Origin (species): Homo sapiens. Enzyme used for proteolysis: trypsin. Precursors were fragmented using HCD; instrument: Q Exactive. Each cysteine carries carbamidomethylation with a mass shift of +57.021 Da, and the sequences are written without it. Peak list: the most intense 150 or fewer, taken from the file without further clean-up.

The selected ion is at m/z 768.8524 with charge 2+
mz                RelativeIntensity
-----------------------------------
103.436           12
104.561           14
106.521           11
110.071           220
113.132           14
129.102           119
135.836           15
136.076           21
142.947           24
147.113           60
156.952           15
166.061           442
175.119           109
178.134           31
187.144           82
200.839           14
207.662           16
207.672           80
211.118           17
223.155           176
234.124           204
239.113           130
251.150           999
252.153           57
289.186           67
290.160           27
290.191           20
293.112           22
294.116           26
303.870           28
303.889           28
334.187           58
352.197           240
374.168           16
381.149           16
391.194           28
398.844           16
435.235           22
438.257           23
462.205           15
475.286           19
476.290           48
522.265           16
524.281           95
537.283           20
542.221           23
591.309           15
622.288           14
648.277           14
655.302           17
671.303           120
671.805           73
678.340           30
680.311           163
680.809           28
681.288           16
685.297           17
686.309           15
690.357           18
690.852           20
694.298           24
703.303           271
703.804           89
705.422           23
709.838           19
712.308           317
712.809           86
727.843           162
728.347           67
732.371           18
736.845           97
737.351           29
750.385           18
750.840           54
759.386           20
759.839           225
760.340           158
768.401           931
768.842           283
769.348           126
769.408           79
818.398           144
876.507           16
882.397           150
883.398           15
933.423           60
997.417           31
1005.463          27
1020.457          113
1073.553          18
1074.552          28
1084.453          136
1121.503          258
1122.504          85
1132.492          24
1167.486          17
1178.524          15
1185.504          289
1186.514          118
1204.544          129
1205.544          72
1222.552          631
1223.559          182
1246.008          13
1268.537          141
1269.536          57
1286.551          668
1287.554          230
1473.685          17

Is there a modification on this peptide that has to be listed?
Yes. Reportable: oxidation on M8.

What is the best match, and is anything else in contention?
IHTTSDGM[+15.9949]SSISER
Chance of being right: 0.99

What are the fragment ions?
110.071: H immonium; 175.119: y1; 211.118: internal-HT-CO; 223.155: a2; 239.113: internal-HT; 251.150: b2; 252.153: b2 13C; 334.187: b3-H2O; 352.197: b3; 374.168: y3-NH3; 391.194: y3; 435.235: b4-H2O; 522.265: b5-H2O; 591.309: y5; 655.302: b6; 678.340: y6; 680.311: y13-CH4SO^2; 680.809: y13-CH4SO^2 13C; 703.303: y13-H2O^2; 703.804: y13-H2O^2 13C; 712.308: y13^2; 712.809: y13^2 13C; 759.839: p-H2O^2; 760.340: p-H2O^2 13C; 818.398: y8-CH4SO; 882.397: y8; 883.398: y8 13C; 933.423: y9-CH4SO; 997.417: y9; 1020.457: y10-CH4SO; 1084.453: y10; 1121.503: y11-CH4SO; 1122.504: y11-CH4SO 13C; 1167.486: y11-H2O; 1185.504: y11; 1186.514: y11 13C; 1222.552: y12-CH4SO; 1223.559: y12-CH4SO 13C; 1268.537: y12-H2O; 1269.536: y12-H2O 13C; 1286.551: y12; 1287.554: y12 13C

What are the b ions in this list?
b2, b3 and b6.

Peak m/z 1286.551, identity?
m/z 1286.551 = y12; the last 12 residues (TTSDGMSSISER), charge 1+.

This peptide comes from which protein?
Neurobeachin (NBEA, Q8NFP9), residues 1210 to 1223.

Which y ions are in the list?
y1, y3, y5, y6, y8, y9, y10, y11, y12 and y13.